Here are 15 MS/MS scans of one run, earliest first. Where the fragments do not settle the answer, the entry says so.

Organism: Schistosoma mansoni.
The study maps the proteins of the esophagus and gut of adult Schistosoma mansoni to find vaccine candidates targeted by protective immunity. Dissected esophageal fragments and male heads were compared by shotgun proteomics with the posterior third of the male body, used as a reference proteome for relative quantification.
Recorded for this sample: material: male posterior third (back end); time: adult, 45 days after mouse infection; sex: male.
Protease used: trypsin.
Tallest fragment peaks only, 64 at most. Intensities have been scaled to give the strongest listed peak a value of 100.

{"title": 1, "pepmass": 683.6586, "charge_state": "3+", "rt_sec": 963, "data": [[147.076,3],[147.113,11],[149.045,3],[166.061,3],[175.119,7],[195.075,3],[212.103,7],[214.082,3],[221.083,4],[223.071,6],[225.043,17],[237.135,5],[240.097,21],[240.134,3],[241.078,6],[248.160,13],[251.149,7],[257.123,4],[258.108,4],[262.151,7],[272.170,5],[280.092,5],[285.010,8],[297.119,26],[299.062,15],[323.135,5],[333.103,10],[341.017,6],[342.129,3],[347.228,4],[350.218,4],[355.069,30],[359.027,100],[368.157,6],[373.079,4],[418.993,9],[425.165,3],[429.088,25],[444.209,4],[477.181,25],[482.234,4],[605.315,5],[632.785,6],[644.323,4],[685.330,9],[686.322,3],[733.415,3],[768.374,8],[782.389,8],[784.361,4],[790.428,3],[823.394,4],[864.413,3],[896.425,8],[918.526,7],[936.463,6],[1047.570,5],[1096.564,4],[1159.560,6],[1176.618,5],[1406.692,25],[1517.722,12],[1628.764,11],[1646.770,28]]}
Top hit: EQGAQETEEEKK(+57.02)EEVTK
ID confidence: 0.50
Other candidates: EQGAQETEEEK(+57.02)KEEVTK - 0.15; none of these - 0.35
The doubt is over which residue is modified.
Assigned peaks (best match): 147.113 [y1]; 240.097 [b2-H2O]; 241.078 [b2-NH3]; 248.160 [y2]; 257.123 [internal QGA]; 258.108 [b2]; 297.119 [b3-H2O]; 347.228 [y3]; 368.157 [b4-H2O]; 444.209 [internal K(+57.02)EE]; 605.315 [y5]; 644.323 [y10-H2O++]; 768.374 [y12++]; 790.428 [y6]; 823.394 [y13-H2O++]; 896.425 [y15++]; 918.526 [y7]; 1047.570 [y8]; 1176.618 [y9]; 1406.692 [y11]; 1517.722 [y12-H2O]; 1646.770 [y13-NH3]

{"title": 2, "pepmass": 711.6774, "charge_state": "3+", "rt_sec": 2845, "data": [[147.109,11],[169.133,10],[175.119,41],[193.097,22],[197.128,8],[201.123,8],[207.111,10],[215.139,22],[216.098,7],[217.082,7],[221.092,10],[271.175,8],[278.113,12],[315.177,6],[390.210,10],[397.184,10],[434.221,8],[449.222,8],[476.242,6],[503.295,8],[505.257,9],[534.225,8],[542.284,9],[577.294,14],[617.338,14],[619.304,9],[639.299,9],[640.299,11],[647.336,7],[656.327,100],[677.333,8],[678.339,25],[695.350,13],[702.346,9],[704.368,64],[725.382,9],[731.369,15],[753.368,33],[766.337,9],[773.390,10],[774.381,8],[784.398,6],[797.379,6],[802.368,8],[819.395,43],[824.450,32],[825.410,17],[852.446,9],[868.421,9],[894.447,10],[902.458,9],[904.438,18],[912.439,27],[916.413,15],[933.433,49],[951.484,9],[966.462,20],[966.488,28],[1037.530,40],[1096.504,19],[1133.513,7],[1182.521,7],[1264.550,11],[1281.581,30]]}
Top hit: LGPHHNPVGGAYNN(+0.98)SNLTNR
ID confidence: 0.98
Other candidates: none in contention
Mass error: -2.1 ppm | Bond coverage: 12 of 19 | Stretches of unproven order: L1-H5, P7-V8, T18-N19
Assigned peaks: 169.133 [internal PV-CO]; 175.119 [y1]; 197.128 [internal PV]; 215.139 [internal LT]; 216.098 [internal TN]; 278.113 [internal YN]; 390.210 [y3]; 503.295 [y4]; 542.284 [b5]; 617.338 [y5]; 639.299 [b6-NH3]; 656.327 [b6]; 704.368 [y6]; 802.368 [y7-NH3]; 819.395 [y7]; 824.450 [a8]; 852.446 [b8]; 916.413 [y8-NH3]; 933.433 [y8]; 966.488 [b10]; 1037.530 [b11]; 1096.504 [y9]; 1264.550 [y12-NH3]; 1281.581 [y12]

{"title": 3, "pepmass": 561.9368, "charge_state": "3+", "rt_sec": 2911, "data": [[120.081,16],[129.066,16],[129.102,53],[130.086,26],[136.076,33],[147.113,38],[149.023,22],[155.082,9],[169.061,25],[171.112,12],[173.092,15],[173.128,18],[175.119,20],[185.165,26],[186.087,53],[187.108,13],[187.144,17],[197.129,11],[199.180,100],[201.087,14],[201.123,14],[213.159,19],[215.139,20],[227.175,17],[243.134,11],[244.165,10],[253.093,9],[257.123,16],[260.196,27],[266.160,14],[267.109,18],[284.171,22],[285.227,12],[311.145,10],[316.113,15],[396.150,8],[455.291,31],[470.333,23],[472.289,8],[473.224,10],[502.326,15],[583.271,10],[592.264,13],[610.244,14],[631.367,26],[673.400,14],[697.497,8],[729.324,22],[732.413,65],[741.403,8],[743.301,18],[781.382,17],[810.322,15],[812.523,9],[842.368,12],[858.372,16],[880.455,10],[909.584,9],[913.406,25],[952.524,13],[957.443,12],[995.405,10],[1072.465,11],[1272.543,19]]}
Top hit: LIGQAEDVEH(+15.99)EYHK
ID confidence: 0.55
Other candidates: none of these - 0.45
Assigned peaks: 129.102 [y1-H2O]; 130.086 [y1-NH3]; 136.076 [immonium Y]; 147.113 [y1]; 199.180 [a2]; 227.175 [b2]; 257.123 [internal GQA]; 266.160 [y2-H2O]; 284.171 [y2]; 316.113 [internal AED]; 729.324 [y5]; 858.372 [y6]; 957.443 [y7]; 1072.465 [y8]; 1272.543 [y10]

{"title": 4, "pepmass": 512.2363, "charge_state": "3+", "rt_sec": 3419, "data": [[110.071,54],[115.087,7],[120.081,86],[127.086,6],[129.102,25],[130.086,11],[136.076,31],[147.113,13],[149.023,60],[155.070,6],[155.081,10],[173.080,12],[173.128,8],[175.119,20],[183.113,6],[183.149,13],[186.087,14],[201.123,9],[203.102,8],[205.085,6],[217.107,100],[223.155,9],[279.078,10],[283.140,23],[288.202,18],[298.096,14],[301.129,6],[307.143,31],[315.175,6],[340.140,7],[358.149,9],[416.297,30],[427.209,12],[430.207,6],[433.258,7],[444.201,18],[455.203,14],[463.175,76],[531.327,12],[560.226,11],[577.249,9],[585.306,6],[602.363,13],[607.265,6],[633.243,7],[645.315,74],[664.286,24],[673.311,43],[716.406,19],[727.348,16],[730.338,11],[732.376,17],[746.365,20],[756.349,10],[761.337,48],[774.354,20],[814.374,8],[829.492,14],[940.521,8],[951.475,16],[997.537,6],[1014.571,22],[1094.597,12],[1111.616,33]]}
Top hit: C(+39.99)YRPITPGYHC(+57.02)K
ID confidence: 0.70
Other candidates: none of these - 0.30
Assigned peaks: 110.071 [immonium H]; 129.102 [y1-H2O]; 130.086 [y1-NH3]; 136.076 [immonium Y]; 147.113 [y1]; 279.078 [a2]; 307.143 [y2]; 358.149 [internal GYH]; 444.201 [y3]; 455.203 [internal PGYH]; 463.175 [b3]; 560.226 [b4]; 607.265 [y4]; 645.315 [a5]; 664.286 [y5]; 673.311 [b5]; 746.365 [a6]; 756.349 [b6-H2O]; 761.337 [y6]; 774.354 [b6]

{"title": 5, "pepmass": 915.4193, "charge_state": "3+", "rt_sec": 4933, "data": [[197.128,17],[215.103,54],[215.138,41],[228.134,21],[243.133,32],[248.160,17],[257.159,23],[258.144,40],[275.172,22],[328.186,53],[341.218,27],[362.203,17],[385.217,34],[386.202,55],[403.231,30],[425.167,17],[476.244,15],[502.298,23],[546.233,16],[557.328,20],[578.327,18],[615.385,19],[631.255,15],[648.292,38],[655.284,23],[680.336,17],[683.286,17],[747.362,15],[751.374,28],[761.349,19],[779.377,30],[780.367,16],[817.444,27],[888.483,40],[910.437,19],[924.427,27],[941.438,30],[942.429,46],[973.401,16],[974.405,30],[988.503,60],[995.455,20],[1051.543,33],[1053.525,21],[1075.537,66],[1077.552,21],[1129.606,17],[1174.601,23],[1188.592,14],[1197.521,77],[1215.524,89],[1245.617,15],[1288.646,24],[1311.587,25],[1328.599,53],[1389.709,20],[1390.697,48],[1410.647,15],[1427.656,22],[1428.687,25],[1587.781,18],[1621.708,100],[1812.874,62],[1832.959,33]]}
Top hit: DVIIHSTYGHPPDDGTEYVGN(+0.98)NNTK
ID confidence: 0.75
Other candidates: DVIIHSTYGHPPDDGTEYVGNN(+0.98)NTK - 0.15; none of these - 0.10
The doubt is over which residue is modified.
Assigned peaks (best match): 215.103 [b2]; 248.160 [y2]; 328.186 [b3]; 362.203 [y3]; 425.167 [internal PPDD]; 476.244 [y4]; 578.327 [b5]; 648.292 [y6]; 747.362 [y7]; 1621.708 [y15]

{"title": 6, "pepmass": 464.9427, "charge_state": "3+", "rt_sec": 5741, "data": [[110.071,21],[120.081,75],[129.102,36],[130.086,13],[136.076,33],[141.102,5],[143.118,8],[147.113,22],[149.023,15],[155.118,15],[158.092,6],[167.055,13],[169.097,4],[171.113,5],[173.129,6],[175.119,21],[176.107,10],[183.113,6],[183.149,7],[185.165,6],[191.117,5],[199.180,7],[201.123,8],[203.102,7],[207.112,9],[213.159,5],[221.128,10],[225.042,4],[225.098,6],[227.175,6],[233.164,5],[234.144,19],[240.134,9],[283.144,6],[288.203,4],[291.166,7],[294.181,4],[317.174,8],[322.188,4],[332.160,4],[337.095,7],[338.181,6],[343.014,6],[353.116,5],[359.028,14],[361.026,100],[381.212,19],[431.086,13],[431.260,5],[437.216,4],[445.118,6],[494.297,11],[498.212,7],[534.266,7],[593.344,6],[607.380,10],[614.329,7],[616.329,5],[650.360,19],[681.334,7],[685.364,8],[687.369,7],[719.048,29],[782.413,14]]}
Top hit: unassigned

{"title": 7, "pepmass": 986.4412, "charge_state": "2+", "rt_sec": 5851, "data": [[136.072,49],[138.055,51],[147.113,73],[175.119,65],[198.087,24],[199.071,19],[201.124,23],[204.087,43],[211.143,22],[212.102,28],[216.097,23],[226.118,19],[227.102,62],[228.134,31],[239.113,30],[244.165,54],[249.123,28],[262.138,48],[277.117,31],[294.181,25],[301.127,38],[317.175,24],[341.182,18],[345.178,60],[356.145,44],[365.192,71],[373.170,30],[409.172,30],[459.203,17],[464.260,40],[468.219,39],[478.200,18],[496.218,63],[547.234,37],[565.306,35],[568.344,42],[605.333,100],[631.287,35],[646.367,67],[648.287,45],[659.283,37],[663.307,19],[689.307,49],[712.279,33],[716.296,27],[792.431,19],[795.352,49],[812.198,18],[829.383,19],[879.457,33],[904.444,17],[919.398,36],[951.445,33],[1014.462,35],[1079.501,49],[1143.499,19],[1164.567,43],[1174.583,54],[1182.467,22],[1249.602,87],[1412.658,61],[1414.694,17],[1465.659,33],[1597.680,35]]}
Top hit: AN(+0.98)ATHYGLGAGVFTSDM(+15.99)DK
ID confidence: 0.95
Other candidates: none in contention
Mass error: -0.1 ppm | Bond coverage: 9 of 18 | Stretches of unproven order: A1-H5, G9-G11, V12-F13, T14-D16
Assigned peaks: 147.113 [y1]; 262.138 [y2]; 345.178 [y3-CH4SO]; 409.172 [y3]; 468.219 [a5]; 478.200 [b5-H2O]; 496.218 [b5]; 547.234 [y5-CH4SO]; 631.287 [a6]; 648.287 [y6-CH4SO]; 659.283 [b6]; 712.279 [y6]; 716.296 [b7]; 795.352 [y7-CH4SO]; 829.383 [b8]; 951.445 [y9-CH4SO]; 1014.462 [b11]; 1079.501 [y11-CH4SO]; 1143.499 [y11]; 1249.602 [y13-CH4SO]; 1412.658 [y14-CH4SO]

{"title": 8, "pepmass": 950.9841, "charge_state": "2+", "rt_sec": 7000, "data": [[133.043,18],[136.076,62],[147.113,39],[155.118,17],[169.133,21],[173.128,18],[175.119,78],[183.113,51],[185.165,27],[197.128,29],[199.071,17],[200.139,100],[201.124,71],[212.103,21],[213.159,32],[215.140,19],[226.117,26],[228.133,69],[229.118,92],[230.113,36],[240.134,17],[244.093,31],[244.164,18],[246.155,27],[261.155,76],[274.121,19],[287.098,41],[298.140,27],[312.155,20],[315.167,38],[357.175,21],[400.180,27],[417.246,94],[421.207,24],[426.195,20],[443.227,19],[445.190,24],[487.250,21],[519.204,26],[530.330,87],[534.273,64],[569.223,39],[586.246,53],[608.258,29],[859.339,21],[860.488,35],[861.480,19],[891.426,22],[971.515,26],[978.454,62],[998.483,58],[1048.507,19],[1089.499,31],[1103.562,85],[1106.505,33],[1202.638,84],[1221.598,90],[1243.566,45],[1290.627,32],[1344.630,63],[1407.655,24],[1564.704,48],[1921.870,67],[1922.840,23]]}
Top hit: IDAN(+0.98)GNIVDQGSSVLGVNK
ID confidence: 0.90
Other candidates: IDANGN(+0.98)IVDQGSSVLGVNK - 0.05
The doubt is over which residue is modified.
Mass error: -0.1 ppm | Bond coverage: 9 of 18 | Stretches of unproven order: I1-D2, A3-N6, D9-Q10, G11-V14, G16-V17
Assigned peaks (best match): 147.113 [y1]; 201.124 [a2]; 229.118 [b2]; 244.093 [internal AN(+0.98)G]; 261.155 [y2]; 287.098 [internal N(+0.98)GN]; 400.180 [internal N(+0.98)GNI]; 417.246 [y4]; 530.330 [y5]; 569.223 [b6-NH3]; 586.246 [b6]; 860.488 [y9]; 971.515 [y10-NH3]; 1103.562 [y11]; 1202.638 [y12]

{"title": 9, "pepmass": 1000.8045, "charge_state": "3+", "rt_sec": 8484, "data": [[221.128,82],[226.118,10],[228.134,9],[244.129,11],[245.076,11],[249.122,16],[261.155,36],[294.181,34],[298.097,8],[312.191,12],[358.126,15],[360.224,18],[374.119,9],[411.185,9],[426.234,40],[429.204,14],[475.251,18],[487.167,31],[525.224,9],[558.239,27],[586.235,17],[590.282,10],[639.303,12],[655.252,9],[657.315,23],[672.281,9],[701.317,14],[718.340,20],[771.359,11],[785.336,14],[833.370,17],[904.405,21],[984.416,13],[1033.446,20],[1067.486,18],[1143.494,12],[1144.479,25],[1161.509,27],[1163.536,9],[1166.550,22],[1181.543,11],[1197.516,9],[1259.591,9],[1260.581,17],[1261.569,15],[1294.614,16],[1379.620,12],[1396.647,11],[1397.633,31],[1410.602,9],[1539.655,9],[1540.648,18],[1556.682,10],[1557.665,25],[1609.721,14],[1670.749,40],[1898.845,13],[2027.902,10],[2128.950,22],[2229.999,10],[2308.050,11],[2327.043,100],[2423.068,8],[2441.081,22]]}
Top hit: TFPTINPTTEEVIC(+57.02)HVQEADQN(+0.98)DVNK
ID confidence: 0.98
Other candidates: none in contention
Mass error: +3.3 ppm | Bond coverage: 20 of 25 | Stretches of unproven order: T1-F2, P3-I5, E11-V12, N25-K26
Assigned peaks: 221.128 [a2]; 228.134 [internal IN]; 244.129 [y2-NH3]; 249.122 [b2]; 261.155 [y2]; 294.181 [internal PTI-H2O]; 298.097 [internal C(+57.02)H]; 312.191 [internal PTI]; 360.224 [y3]; 411.185 [internal IC(+57.02)H]; 426.234 [internal PTIN]; 475.251 [y4]; 525.224 [internal C(+57.02)HVQ]; 558.239 [internal PTTEE]; 590.282 [y5]; 657.315 [b6-NH3]; 701.317 [y6-NH3]; 718.340 [y6]; 833.370 [y7]; 904.405 [y8]; 1033.446 [y9]; 1143.494 [y10-H2O]; 1144.479 [y10-NH3]; 1161.509 [y10]; 1260.581 [y11]; 1379.620 [y12-H2O]; 1397.633 [y12]; 1539.655 [y13-H2O]; 1540.648 [y13-NH3]; 1557.665 [y13]; 1670.749 [y14]; 1898.845 [y16]; 2027.902 [y17]; 2128.950 [y18]; 2229.999 [y19]; 2327.043 [y20]; 2423.068 [y21-H2O]; 2441.081 [y21]

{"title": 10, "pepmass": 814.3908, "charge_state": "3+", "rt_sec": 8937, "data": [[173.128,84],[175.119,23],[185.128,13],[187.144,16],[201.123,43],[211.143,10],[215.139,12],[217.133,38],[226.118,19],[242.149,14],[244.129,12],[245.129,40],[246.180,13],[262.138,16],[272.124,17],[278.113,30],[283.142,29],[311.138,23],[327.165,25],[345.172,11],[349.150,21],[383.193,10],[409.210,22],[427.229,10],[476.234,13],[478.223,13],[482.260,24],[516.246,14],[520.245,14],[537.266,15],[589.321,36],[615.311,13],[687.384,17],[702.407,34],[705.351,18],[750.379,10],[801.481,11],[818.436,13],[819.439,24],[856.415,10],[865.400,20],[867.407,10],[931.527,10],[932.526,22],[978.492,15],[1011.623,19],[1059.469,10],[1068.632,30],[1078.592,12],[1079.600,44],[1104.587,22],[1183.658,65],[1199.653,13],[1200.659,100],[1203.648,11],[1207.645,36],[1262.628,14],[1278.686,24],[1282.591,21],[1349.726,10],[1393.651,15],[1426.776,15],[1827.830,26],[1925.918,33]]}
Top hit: VGDPFVSDTIQGPQIDNVQFDK and a sodium ion in place of a proton (+21.982 Da), position not fixed by the fragments
ID confidence: 0.40
Other candidates: none of these - 0.60
Assigned peaks: 244.129 [a3]; 262.138 [y2]; 272.124 [b3]; 409.210 [y3]; 516.246 [b5]; 520.245 [y4-NH3]; 537.266 [y4]; 615.311 [b6]; 750.379 [y6]; 865.400 [y7]; 978.492 [y8]; 1925.918 [y17]

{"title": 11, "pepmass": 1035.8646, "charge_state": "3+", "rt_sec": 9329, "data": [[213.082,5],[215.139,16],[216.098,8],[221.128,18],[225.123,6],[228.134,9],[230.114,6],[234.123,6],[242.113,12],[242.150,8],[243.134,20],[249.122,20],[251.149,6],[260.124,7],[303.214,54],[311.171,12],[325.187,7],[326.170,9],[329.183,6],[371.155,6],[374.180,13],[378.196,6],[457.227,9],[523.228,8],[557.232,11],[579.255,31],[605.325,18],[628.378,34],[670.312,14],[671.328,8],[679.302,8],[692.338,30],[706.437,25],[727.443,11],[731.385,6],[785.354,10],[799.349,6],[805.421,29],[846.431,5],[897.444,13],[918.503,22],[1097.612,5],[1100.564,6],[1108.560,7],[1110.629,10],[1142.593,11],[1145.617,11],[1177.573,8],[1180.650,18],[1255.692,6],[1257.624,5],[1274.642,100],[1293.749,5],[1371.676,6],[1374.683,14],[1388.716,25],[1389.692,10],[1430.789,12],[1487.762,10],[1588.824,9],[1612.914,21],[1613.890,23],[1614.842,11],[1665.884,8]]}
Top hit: ITNFNSDLADSVVYAHLM(+15.99)EQIVPIDKR isolated at M+1
ID confidence: 0.90
Other candidates: none in contention
Bond coverage: 7 of 26 | Stretches of unproven order: I1-T2, F4-L8, A9-M18, E19-I21, P23-D25, K26-R27
Assigned peaks: 215.139 [b2]; 303.214 [y2]; 311.171 [b3-H2O]; 329.183 [b3]; 628.378 [y5]; 727.443 [y6]; 1097.612 [y9]; 1100.564 [y19++]; 1293.749 [y11-CH4SO]; 1388.716 [y24++]; 1487.762 [y26-NH3++]

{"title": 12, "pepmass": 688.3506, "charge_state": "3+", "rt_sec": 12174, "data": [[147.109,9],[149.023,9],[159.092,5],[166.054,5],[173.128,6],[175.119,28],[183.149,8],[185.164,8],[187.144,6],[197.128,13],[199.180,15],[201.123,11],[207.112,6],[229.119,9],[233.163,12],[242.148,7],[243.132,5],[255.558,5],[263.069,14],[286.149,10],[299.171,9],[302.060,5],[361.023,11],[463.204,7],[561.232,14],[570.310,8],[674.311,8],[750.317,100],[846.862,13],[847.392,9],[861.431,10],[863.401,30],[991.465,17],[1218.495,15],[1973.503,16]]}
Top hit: N(+0.98)M(+15.99)AQVLATLLQLGTEC(+57.02)QR
ID confidence: 0.90
Other candidates: none in contention
Mass error: +5.5 ppm | Bond coverage: 8 of 17 | Stretches of unproven order: N1-M2, A3-V5, A7-L10, G13-E15, C16-Q17
Assigned peaks: 175.119 [y1]; 242.148 [internal LQ]; 263.069 [b2]; 286.149 [y2-NH3]; 299.171 [internal AQV]; 463.204 [y3]; 561.232 [b5]; 674.311 [b6]; 750.317 [y6]; 863.401 [y7]; 991.465 [y8]

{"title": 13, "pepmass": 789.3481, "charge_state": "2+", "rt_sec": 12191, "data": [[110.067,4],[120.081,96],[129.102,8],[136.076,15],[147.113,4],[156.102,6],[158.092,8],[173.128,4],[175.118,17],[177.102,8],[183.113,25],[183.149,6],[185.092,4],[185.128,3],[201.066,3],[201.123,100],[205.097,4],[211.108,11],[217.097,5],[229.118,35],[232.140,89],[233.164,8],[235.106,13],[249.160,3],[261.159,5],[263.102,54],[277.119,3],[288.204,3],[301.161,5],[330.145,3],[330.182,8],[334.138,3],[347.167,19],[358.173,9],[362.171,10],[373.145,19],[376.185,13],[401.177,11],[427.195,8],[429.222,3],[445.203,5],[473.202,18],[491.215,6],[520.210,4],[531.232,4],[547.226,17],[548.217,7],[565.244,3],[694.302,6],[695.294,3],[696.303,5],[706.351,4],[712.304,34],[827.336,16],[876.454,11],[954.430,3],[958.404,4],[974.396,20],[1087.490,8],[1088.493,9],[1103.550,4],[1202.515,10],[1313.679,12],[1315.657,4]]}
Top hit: EVFDLFDFW(+31.99)DGR
ID confidence: 0.90
Other candidates: none in contention
Mass error: -1.1 ppm | Bond coverage: 10 of 11 | Stretches of unproven order: E1-V2
Assigned peaks: 120.081 [immonium F]; 158.092 [y1-NH3]; 175.118 [y1]; 201.123 [a2]; 211.108 [b2-H2O]; 229.118 [b2]; 232.140 [y2]; 233.164 [internal LF-CO]; 235.106 [internal FD-CO]; 261.159 [internal LF]; 263.102 [internal FD]; 330.145 [y3-NH3]; 347.167 [y3]; 358.173 [b3-H2O]; 362.171 [internal VFD]; 376.185 [b3]; 473.202 [b4-H2O]; 491.215 [b4]; 547.226 [y4-H2O]; 548.217 [y4-NH3]; 565.244 [y4]; 694.302 [y5-H2O]; 712.304 [y5]; 827.336 [y6]; 974.396 [y7]; 1087.490 [y8]; 1088.493 [y8 isotope]; 1202.515 [y9]

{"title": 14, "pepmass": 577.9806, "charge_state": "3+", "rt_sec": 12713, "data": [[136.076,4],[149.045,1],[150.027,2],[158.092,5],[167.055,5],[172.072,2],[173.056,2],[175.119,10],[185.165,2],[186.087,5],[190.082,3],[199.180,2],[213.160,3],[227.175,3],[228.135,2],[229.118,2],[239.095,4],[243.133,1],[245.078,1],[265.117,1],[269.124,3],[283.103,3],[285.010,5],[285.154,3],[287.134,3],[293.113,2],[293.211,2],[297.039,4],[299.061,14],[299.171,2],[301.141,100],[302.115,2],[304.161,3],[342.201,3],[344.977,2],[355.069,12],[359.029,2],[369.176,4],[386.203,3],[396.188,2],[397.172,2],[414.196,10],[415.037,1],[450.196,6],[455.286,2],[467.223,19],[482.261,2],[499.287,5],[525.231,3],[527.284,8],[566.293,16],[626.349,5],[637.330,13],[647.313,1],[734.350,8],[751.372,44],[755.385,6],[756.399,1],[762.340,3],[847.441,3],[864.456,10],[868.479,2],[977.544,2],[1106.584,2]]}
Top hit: N(+0.98)GQILVELINAVYER
ID confidence: 0.95
Other candidates: none in contention
Mass error: -0.2 ppm | Bond coverage: 12 of 14 | Stretches of unproven order: N1-G2, Q3-I4
Assigned peaks: 136.076 [immonium Y]; 158.092 [y1-NH3]; 173.056 [b2]; 175.119 [y1]; 185.165 [internal LV-CO]; 186.087 [internal GQ]; 199.180 [internal IL-CO]; 213.160 [internal LV]; 227.175 [internal IL]; 228.135 [internal IN]; 229.118 [internal VE]; 243.133 [internal EL]; 265.117 [internal YE-CO]; 283.103 [b3-H2O]; 285.154 [internal NAV]; 287.134 [y2-NH3]; 293.113 [internal YE]; 299.171 [internal GQI]; 304.161 [y2]; 342.201 [internal LVE]; 386.203 [a4]; 396.188 [b4-H2O]; 397.172 [b4-NH3]; 414.196 [b4]; 450.196 [y3-NH3]; 455.286 [internal ILVE]; 467.223 [y3]; 499.287 [a5]; 527.284 [b5]; 566.293 [y4]; 626.349 [b6]; 637.330 [y5]; 734.350 [y6-NH3]; 751.372 [y6]; 755.385 [b7]; 864.456 [y7]; 868.479 [b8]; 977.544 [y8]; 1106.584 [y9]

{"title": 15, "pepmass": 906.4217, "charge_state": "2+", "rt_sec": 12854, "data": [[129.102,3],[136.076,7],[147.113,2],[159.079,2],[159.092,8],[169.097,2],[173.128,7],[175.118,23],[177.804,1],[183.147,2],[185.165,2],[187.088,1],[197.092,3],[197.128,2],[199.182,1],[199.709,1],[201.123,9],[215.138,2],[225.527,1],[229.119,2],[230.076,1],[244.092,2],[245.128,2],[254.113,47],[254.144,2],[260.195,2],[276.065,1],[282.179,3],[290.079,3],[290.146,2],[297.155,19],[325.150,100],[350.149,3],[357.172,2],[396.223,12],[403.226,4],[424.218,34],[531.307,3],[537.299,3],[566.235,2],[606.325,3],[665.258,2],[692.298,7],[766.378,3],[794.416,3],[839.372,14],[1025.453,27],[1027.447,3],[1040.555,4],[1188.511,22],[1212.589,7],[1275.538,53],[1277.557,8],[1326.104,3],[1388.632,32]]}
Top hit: VN(-17.03)GAVISYWFC(+57.02)ELDR
ID confidence: 0.75
Other candidates: none of these - 0.25
Assigned peaks: 136.076 [immonium Y]; 159.092 [immonium W]; 169.097 [a2]; 173.128 [internal IS-CO]; 175.118 [y1]; 197.092 [b2]; 201.123 [internal IS]; 229.119 [internal LD]; 254.113 [b3]; 290.079 [internal C(+57.02)E]; 290.146 [y2]; 297.155 [a4]; 325.150 [b4]; 350.149 [internal YW]; 396.223 [a5]; 403.226 [y3]; 424.218 [b5]; 537.299 [b6]; 606.325 [b7-H2O]; 692.298 [y5]; 839.372 [y6]; 1025.453 [y7]; 1188.511 [y8]; 1275.538 [y9]; 1388.632 [y10]